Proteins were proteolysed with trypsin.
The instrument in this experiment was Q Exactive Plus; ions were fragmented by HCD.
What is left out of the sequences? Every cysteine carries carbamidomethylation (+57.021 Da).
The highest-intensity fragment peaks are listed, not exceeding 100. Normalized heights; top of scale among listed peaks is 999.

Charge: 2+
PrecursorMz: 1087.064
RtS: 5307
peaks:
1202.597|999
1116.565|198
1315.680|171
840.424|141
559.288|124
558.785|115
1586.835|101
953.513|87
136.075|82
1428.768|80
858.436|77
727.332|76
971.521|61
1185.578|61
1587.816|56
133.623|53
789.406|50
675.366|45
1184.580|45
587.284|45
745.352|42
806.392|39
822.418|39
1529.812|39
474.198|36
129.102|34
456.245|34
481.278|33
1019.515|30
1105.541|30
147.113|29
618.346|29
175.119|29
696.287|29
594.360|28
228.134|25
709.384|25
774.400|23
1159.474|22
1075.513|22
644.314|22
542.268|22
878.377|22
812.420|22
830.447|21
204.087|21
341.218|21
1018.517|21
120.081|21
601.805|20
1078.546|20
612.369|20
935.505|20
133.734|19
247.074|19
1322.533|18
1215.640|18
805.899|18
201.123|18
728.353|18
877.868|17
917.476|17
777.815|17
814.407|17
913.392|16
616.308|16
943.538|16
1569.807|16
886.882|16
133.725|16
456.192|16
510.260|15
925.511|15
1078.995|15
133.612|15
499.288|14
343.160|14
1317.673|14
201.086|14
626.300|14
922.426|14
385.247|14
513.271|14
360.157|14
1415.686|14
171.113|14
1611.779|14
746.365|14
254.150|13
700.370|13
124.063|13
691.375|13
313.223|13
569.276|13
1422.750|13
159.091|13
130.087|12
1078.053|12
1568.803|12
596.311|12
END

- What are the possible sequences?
  MDLGGLGTLIPSTQNGPSSSLK
Chance of being right: 0.99

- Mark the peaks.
  y(1)-H2O 129.102
y(1)-NH3 130.087
y(1) 147.113
int. LG 171.113
int. SL 201.123
int. LGG 228.134
b(2) 247.074
int. LGGL 341.218
int. DLGG 343.160
b(3) 360.157
b(5)-H2O 456.192
b(5) 474.198
a(6) 559.288
b(6)-H2O 569.276
b(6) 587.284
y(12)^2+ 601.805
y(6) 618.346
b(7)-H2O 626.300
y(7) 675.366
b(8) 745.352
y(8) 789.406
a(9) 830.447
b(9)-H2O 840.424
b(9) 858.436
y(9) 917.476
b(10)-H2O 953.513
b(10) 971.521
y(10) 1018.517
precursor-H2O^2+ 1078.053
precursor-NH3^2+ 1078.546
y(11) 1105.541
y(12)-H2O 1184.580
y(12)-NH3 1185.578
y(12) 1202.597
y(13) 1315.680
y(14) 1428.768
y(15) 1529.812
y(16)-NH3 1569.807
y(16) 1586.835

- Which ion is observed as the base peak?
  m/z 1202.597 is due to y(12), that is, the last 12 residues (PSTQNGPSSSLK), charge 1+.

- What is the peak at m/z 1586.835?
  The annotation at m/z 1586.835 is y(16), which stands for the last 16 residues (GTLIPSTQNGPSSSLK), charge 1+.

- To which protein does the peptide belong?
  Clathrin/coatomer adaptor adaptin-like N-terminal domain-containing protein (Mp_4g10170, A0AAF6B8C6), residues 632 to 653; the same sequence is also encoded elsewhere (other genes: 1).

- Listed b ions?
  b2, b3, b5, b6, b8, b9 and b10.